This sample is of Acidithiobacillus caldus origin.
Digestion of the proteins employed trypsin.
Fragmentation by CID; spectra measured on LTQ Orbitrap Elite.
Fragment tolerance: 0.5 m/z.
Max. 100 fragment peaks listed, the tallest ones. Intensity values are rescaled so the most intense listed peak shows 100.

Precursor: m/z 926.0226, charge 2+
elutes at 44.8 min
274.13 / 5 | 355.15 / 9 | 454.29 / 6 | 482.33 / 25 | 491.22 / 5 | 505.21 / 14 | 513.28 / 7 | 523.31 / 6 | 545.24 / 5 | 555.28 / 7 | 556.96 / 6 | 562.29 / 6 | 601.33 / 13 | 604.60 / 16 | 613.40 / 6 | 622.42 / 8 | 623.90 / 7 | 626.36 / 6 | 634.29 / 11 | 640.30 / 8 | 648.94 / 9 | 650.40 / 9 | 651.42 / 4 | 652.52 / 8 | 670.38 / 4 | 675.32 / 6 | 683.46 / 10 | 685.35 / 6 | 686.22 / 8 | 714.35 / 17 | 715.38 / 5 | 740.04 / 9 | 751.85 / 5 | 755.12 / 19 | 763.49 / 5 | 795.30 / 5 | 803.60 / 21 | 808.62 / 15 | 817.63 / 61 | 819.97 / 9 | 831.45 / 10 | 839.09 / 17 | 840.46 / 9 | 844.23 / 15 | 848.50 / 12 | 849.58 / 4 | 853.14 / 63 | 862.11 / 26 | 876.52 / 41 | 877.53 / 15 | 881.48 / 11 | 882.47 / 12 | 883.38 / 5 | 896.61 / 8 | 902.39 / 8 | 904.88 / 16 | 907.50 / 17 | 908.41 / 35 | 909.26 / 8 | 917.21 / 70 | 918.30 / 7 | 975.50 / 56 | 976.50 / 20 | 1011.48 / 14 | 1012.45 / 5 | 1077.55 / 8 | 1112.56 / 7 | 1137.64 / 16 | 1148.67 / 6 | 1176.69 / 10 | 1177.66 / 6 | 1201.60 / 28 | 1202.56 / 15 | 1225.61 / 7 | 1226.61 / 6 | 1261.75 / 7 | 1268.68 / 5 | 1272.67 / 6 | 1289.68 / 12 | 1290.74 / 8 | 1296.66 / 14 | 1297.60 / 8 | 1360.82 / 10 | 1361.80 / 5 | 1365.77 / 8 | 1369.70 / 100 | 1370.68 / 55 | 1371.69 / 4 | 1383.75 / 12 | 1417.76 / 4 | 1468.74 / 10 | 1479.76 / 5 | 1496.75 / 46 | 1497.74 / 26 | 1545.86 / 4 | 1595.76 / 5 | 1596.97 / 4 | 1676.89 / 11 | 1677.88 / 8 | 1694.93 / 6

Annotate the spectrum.
491.22 y5+, 675.32 y7+ +IA, 831.45 y9+ +GV, 975.50 y11+ +GS, 1201.60 y13+ +PE, 601.33 y13++, 1369.70 y15+ +PA, 685.35 y15++, 763.49 y16++ +R, 819.97 y17++ +L, 482.33 b4+, 650.40 b6+ +PA, 876.52 b8+ +PE, 1077.55 b11+ +GSG, 1176.69 b12+ +V, 1289.68 b13+ +I, 1360.82 b14+ +A, 1417.76 b15+ +G, 1545.86 b17+ +GA, 1676.89 b18+ +M, 839.09 b18++, 545.24 y6-NH3+, 454.29 a4+, 622.42 a6+, 848.50 a8+, 1148.67 a12+, 1261.75 a13+, 917.21 p-H2O++, 651.42 b6+ iso1, 877.53 b8+ iso1, 976.50 y11+ iso1, 1177.66 b12+ iso1, 1202.56 y13+ iso1, 1290.74 b13+ iso1, 1361.80 b14+ iso1, 1370.68 y15+ iso1, 1677.88 b18+ iso1

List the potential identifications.
VILRPAPEGSGVIAGGAMR
Probability: 99%

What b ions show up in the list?
b4, b6, b8, b11, b12, b13, b14, b15, b17 and b18.

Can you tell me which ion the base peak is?
m/z 1369.70 is identified as y15+, representing the last 15 residues (PAPEGSGVIAGGAMR), charge 1+.

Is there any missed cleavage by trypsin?
No missed cleavages.